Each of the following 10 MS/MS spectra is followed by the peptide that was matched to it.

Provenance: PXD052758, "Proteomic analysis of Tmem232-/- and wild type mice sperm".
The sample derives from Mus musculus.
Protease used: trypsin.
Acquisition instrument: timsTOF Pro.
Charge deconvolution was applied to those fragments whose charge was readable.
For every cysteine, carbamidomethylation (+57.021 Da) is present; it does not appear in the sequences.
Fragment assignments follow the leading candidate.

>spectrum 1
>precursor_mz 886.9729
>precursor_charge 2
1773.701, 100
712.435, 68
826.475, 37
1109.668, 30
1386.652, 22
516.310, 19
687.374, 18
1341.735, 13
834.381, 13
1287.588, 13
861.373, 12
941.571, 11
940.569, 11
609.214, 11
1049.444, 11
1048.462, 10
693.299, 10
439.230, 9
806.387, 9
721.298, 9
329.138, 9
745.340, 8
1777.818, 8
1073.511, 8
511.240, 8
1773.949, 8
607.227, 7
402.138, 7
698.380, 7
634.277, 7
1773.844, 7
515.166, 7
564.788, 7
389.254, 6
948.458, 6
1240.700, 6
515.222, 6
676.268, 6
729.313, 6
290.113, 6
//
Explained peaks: internal NPVQ 439.230, b5-H2O 515.222, y4 516.310, a7 693.299, y6 712.435, b7 721.298, a8 806.387, y7 826.475, b8 834.381, y10 1109.668, y11 1240.700, y12 1341.735
Putative IDs:
* ISACTMGILNPVQLQK (confident)

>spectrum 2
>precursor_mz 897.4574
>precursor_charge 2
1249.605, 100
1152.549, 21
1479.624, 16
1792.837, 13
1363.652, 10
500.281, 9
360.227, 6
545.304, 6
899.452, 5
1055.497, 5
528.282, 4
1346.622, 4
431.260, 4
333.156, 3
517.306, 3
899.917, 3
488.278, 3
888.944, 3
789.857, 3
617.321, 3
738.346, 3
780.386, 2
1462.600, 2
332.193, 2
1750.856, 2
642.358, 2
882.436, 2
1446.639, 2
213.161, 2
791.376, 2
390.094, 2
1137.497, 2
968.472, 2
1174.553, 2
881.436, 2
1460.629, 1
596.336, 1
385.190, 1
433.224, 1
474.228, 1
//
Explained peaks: b2 213.161, internal LFA 332.193, internal FAN 333.156, b3 360.227, b4 431.260, y4 488.278, b5-NH3 528.282, b5 545.304, y5 617.321, b6 642.358, y6 780.386, y14++ 791.376, y7 881.436, precursor-NH3++ 888.944, y8 968.472, y9 1055.497, y10 1152.549, y11 1249.605, y12-NH3 1346.622, y12 1363.652
Putative IDs:
* VLFANPPSSTYEEALR (confident)

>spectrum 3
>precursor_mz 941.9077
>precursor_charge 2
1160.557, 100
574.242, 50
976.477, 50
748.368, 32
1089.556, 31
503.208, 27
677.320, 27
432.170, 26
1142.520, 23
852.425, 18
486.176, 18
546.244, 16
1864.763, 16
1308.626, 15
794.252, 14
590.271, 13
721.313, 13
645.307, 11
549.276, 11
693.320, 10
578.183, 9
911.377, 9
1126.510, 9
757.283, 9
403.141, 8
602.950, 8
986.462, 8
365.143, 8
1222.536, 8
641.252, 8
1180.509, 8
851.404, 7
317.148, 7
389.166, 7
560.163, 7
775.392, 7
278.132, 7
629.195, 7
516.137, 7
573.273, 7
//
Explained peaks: b4 403.141, y5 677.320, y6 748.368, b7 794.252, y8 976.477, y9 1089.556
Putative IDs:
* DTEGM[Oxidation]DEIDLAEMELR (probable)

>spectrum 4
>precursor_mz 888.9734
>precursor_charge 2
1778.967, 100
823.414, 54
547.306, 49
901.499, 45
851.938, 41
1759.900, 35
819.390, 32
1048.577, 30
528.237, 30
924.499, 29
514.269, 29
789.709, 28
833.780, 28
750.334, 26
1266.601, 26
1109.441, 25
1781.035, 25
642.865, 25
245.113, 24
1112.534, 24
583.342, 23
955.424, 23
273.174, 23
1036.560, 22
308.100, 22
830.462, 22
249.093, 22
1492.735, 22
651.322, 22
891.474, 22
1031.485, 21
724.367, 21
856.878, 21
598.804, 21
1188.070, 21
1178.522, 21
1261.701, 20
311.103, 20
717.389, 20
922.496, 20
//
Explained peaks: b6 514.269, y5 547.306, b8-H2O 724.367, y7 823.414, y16-NH3++ 851.938, y8 922.496
Putative IDs:
* GINAGTDLLVFEGTELK (probable)

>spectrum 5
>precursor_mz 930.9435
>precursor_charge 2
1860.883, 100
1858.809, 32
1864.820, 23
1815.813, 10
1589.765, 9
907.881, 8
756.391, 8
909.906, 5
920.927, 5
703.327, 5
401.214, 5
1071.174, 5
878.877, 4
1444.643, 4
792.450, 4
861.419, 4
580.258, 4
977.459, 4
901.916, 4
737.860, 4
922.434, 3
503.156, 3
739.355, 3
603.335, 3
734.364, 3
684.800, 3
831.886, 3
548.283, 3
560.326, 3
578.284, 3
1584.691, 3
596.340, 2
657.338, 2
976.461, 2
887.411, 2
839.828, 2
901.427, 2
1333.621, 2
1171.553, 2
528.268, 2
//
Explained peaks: b5 528.268, y6 603.335, b7-NH3 739.355, b7 756.391, y8 861.419, precursor-NH3++ 922.434, y9 976.461, y12 1333.621, y13-NH3 1444.643, b15-NH3 1584.691, y14 1589.765, precursor 1860.883
Putative IDs:
* AAEKQEVEDEESAGQLK (probable)

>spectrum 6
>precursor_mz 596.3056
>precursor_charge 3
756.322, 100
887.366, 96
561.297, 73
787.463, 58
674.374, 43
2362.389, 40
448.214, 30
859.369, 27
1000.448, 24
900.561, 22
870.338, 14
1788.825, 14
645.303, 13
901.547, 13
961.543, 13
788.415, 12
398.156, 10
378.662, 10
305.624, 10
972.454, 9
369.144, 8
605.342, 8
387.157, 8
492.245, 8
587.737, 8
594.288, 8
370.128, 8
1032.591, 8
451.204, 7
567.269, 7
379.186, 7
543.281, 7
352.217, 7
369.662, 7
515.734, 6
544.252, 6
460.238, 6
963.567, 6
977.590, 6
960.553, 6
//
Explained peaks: b3-H2O 369.144, b7-H2O++ 369.662, b7++ 378.662, b3 387.157, y4 448.214, y5-H2O 543.281, y5 561.297, y6 674.374, b7 756.322, y7 787.463, a8 859.369, b8-NH3 870.338, b8 887.366, y8 900.561, a9 972.454, b9 1000.448
Putative IDs:
* RDDPSGQMLLLLSDAR (probable)

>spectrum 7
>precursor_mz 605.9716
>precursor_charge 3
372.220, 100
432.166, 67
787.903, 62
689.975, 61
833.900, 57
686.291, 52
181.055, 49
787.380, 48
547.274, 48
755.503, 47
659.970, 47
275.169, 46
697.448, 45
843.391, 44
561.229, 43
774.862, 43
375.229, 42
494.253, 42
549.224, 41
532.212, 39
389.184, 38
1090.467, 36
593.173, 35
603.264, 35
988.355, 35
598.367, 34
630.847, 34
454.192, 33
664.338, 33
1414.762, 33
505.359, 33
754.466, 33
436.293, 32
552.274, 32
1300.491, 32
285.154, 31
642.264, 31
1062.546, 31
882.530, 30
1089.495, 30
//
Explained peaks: y3 275.169, internal QGV 285.154, y4 372.220, b7++ 432.166, y7 697.448, y8 754.466, y15++ 787.380, y16-NH3++ 843.391, y9 882.530
Putative IDs:
* IECGCKDAQGVLIPAGK (probable)

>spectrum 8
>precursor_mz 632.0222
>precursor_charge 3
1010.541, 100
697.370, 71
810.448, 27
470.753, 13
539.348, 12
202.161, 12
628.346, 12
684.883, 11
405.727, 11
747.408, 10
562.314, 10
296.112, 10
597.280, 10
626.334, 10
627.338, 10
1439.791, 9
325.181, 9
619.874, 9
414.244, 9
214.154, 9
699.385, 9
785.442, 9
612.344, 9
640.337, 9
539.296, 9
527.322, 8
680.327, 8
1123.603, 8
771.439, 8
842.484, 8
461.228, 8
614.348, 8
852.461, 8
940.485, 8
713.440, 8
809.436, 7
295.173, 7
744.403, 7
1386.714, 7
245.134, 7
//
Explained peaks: b3-H2O 325.181, y7++ 405.727, b5 527.322, y10++ 562.314, y5 626.334, b6-H2O 640.337, y6 697.370, b7 771.439, y7 810.448, y9 1010.541, y10 1123.603
Putative IDs:
* LTQLAMLLAEIANVTHR (probable)

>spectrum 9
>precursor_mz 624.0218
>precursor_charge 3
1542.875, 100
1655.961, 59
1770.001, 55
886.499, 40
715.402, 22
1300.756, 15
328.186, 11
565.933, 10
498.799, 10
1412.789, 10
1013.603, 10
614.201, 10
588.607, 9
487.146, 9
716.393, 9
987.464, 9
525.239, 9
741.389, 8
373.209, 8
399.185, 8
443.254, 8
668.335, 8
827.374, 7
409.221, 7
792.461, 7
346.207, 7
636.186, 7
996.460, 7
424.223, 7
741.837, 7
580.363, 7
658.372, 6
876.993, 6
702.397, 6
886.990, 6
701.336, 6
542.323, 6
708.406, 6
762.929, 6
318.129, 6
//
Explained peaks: internal ETS 318.129, b3 328.186, y3 346.207, y8++ 443.254, y9-NH3++ 498.799, y13++ 715.402, b14++ 762.929, y16-H2O++ 876.993, y9 1013.603, y12 1300.756, y13-NH3 1412.789, y14 1542.875, y15 1655.961
Putative IDs:
* VDIIETSVKPSILEAQK (probable)

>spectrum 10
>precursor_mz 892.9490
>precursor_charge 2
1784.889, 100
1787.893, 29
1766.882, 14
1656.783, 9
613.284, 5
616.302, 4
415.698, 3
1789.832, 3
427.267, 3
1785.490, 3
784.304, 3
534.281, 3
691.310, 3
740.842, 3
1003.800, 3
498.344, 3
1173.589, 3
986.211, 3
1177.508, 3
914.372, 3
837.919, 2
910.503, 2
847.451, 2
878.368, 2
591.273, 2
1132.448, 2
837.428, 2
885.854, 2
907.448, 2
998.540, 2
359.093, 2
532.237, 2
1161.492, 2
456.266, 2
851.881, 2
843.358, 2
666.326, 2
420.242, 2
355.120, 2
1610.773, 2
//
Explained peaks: y4 498.344, y9-NH3++ 534.281, y11++ 666.326, b13-NH3++ 740.842, b14 1610.773, y14 1656.783, precursor 1784.889
Putative IDs:
* KPEVCSSQENQPLLR (probable)